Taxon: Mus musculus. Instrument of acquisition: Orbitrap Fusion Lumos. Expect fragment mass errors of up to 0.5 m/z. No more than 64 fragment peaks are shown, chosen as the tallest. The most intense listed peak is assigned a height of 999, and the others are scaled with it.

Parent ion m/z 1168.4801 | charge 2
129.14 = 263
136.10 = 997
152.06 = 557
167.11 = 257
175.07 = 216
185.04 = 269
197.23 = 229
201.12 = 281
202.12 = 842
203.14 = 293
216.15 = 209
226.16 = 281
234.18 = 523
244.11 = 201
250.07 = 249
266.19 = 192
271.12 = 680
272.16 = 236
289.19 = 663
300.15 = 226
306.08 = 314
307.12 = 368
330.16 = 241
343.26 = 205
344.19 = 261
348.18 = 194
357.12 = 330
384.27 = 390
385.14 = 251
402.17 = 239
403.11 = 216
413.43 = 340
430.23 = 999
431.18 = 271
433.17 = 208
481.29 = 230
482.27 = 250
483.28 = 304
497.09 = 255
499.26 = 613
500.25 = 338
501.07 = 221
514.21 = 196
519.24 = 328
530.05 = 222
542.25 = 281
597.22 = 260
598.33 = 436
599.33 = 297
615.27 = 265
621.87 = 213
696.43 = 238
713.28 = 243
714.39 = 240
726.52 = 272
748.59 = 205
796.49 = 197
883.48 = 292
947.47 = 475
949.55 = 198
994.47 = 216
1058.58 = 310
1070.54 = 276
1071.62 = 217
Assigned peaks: 129.14 -> y1-H2O+ | 185.04 -> b2-NH3+ | 202.12 -> b2+ | 216.15 -> y2-H2O+ | 234.18 -> y2+ | 271.12 -> b3-H2O+ | 289.19 -> b3+ | 384.27 -> b4-H2O+ | 402.17 -> b4+ | 430.23 -> y4+ | 431.18 -> y4+ M+1 | 499.26 -> y5-H3PO4+ or b5-H2O+ | 597.22 -> y5+ | 598.33 -> y6-H3PO4+ | 615.27 -> b6-NH3+ | 696.43 -> y6+ | 713.28 -> y7-H3PO4+ | 947.47 -> y9-H3PO4+ | 949.55 -> b9+
Putative IDs:
* SNSLDDSTEDVQSM(+15.99)DVS(+79.97)PVSK (prob. 0.99)
PTMs: oxidation on M14 and phosphorylation on S17
Theoretical neutral mass: 2334.9410 Da
Precursor mass error: +2.0 ppm
Explained intensity: 39%
From protein: MAP7 domain-containing protein 2 (Map7d2, A2AG50)
Protein positions: 683-703